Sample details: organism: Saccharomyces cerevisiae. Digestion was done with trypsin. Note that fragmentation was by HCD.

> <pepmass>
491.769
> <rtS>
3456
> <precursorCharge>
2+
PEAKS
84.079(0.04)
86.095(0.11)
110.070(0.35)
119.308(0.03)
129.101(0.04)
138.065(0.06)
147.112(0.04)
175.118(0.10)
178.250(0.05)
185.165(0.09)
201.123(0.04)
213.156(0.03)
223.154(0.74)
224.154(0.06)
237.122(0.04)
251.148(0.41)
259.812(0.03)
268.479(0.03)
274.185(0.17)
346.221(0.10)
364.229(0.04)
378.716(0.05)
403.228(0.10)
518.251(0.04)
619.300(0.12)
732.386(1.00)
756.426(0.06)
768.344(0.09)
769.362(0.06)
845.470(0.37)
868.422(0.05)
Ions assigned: 175.118 (y1 +R) | 274.185 (y2 +V) | 403.228 (y3 +E) | 518.251 (y4 +D) | 619.300 (y5 +T) | 732.386 (y6 +L) | 845.470 (y7 +I) | 251.148 (b2 +HI) | 364.229 (b3 +L) | 346.221 (b3-H2O) | 223.154 (a2) | 86.095 (L/I immonium) | 110.070 (H immonium)
Interpretation: HILTDEVR (secure, 99%)
Elemental formula: C42H71N13O14
Calculated mass: 981.5243 Da
Intensity explained: 80%
Neutral mass: 981.523 Da
Order taken from the database: none